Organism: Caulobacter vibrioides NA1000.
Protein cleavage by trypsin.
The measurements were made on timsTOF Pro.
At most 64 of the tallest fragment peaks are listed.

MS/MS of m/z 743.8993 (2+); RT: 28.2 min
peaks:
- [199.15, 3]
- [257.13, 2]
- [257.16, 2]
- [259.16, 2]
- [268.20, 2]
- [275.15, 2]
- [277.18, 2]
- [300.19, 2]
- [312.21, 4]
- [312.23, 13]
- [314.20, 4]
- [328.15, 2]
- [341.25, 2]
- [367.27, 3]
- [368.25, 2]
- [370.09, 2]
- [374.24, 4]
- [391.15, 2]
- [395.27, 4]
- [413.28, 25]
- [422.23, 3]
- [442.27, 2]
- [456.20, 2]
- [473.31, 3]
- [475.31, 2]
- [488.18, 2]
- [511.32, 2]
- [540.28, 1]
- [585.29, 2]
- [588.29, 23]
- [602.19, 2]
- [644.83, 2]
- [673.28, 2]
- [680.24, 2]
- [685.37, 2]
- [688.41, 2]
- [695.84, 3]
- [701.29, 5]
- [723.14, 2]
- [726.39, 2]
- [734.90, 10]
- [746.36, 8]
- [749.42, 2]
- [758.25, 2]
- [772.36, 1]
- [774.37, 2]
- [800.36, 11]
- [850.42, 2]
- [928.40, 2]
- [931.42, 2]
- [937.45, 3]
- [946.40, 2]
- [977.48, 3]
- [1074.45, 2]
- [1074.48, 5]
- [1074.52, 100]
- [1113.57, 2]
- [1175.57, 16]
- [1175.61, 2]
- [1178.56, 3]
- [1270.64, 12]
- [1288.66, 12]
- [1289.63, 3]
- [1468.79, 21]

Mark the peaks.
m/z 199.15: b2
m/z 312.23: b3
m/z 374.24: y3
m/z 395.27: b4-H2O
m/z 413.28: b4
m/z 473.31: y4
m/z 488.18: int. TPEC(+57.02)
m/z 588.29: y10²⁺
m/z 644.83: y11²⁺
m/z 685.37: y12-H2O²⁺
m/z 688.41: y6
m/z 734.90: precursor-H2O²⁺
m/z 977.48: y8
m/z 1074.52: y9
m/z 1113.57: b10
m/z 1175.57: y10
m/z 1270.64: y11-H2O
m/z 1288.66: y11

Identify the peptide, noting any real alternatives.
VVLTPEC(+57.02)TNVVQK
P(correct): 99%

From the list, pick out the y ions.
y3, y4, y6, y8, y9, y10 and y11.